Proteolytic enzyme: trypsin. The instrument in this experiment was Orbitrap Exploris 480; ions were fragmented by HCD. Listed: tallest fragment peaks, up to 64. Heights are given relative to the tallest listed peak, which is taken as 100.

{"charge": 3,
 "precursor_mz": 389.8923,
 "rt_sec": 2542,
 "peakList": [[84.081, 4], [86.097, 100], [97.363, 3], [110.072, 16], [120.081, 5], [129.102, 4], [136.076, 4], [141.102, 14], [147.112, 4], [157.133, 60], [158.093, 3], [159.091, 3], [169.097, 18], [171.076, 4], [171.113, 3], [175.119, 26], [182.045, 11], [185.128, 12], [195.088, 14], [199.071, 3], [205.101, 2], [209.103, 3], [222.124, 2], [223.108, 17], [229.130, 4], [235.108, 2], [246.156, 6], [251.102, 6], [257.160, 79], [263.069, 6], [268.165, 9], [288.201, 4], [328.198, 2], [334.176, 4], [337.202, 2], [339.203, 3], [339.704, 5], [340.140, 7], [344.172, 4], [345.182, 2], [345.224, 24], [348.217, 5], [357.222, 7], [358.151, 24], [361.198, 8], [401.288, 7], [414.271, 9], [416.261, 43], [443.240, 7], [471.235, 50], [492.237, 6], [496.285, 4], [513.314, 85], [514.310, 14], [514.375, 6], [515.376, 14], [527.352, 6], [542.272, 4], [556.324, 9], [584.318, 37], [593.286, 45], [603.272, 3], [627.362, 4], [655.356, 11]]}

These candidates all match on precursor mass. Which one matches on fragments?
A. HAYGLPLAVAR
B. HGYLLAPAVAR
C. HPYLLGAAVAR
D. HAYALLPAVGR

Candidate B: HGYLLAPAVAR. Matched b and y fragment ions: 6 for A, 11 for B, 4 for C and 2 for D.

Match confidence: very strong, 99%
Fragment assignments: {"immonium L/I": 86.097, "immonium H": 110.072, "immonium Y": 136.076, "AP-CO internal": 141.102, "LA-CO internal": 157.133, "y1-NH3": 158.093, "AP internal": 169.097, "AV internal": 171.113, "y1": 175.119, "LA internal": 185.128, "b2": 195.088, "y2-NH3": 229.130, "y2": 246.156, "y5++": 257.160, "PAV internal": 268.165, "y3-NH3": 328.198, "GYL internal": 334.176, "APAV internal": 339.203, "b3-H2O": 340.140, "y3": 345.224, "b3": 358.151, "y4": 416.261, "a4": 443.240, "b4": 471.235, "y5-NH3": 496.285, "y5": 513.314, "a5": 556.324, "b5": 584.318, "a6": 627.362, "b6": 655.356}